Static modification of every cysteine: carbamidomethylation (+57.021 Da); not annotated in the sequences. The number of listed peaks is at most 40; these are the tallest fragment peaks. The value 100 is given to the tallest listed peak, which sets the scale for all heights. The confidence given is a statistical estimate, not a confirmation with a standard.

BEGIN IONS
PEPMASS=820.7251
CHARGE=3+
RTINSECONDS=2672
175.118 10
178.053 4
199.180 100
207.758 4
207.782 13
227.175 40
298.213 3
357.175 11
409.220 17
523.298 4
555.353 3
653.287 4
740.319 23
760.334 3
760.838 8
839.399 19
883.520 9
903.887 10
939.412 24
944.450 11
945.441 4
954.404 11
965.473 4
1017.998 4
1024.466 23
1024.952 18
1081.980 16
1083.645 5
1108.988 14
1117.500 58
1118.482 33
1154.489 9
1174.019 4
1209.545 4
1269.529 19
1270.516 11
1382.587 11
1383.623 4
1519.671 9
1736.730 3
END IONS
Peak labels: [(175.118, "y1"), (199.180, "a2"), (227.175, "b2"), (298.213, "b3"), (357.175, "int(IADG)"), (409.220, "y3"), (653.287, "y5"), (740.319, "y6"), (760.334, "y13 2+"), (839.399, "y7"), (903.887, "y16 2+"), (939.412, "y17 2+"), (954.404, "y8"), (1024.466, "y19 2+"), (1081.980, "y20 2+"), (1108.988, "y21-NH3 2+"), (1117.500, "y21 2+"), (1154.489, "y10"), (1174.019, "y22 2+"), (1269.529, "y11"), (1382.587, "y12"), (1519.671, "y13")]
What it could be:
1. LIADGLAATDHLDEADVSEDYAR: near certain, 99%
Elemental formula: C104H162N28O41
Bond coverage: 16 of 22
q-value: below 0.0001
Protein match: DUF1841 family protein (RAM_00900, A0A9R0NQC0)
Residues: 208-230
Organism: Amycolatopsis mediterranei
Measured neutral mass: 2459.153 Da
Residues whose order the peaks leave open: G5-L6, A8-D10, E14-A15, E19-D20, Y21-A22

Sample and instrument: The sample under study is from Amycolatopsis mediterranei S699. Conditions of this sample: material: cells. Digestion enzyme: trypsin. Acquisition instrument: Q Exactive.